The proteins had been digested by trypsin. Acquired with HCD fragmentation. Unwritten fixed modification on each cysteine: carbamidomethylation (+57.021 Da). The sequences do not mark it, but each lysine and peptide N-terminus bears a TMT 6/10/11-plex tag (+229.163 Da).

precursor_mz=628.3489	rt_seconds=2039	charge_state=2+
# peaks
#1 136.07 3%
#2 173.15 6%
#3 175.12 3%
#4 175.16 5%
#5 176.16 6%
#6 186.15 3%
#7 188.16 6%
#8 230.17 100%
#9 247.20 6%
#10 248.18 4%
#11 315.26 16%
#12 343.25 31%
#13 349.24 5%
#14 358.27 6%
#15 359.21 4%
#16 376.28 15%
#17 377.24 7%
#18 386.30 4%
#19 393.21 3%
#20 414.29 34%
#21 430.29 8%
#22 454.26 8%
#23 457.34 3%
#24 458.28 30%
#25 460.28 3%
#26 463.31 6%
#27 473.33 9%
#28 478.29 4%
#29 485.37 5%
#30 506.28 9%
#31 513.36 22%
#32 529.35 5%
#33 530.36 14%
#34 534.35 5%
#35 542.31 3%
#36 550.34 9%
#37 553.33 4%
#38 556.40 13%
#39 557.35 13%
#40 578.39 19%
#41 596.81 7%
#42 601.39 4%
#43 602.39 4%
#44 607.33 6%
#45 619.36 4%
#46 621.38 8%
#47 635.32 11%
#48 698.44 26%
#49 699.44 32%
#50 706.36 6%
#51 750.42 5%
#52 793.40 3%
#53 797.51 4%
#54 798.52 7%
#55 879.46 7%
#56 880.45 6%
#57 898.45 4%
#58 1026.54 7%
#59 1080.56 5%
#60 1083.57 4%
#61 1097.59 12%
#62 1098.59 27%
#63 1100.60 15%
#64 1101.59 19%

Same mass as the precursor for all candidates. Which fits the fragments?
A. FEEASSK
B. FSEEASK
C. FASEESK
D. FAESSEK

FEEASSK, option A.

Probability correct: 0.99
Peak assignments:
mz,ion
230.17,intact tag
349.24,a1
358.27,y1-H2O
376.28,y1
377.24,b1
463.31,y2
478.29,a2
506.28,b2
550.34,y3
607.33,a3
621.38,y4
635.32,b3
706.36,b4
750.42,y5
793.40,b5
879.46,y6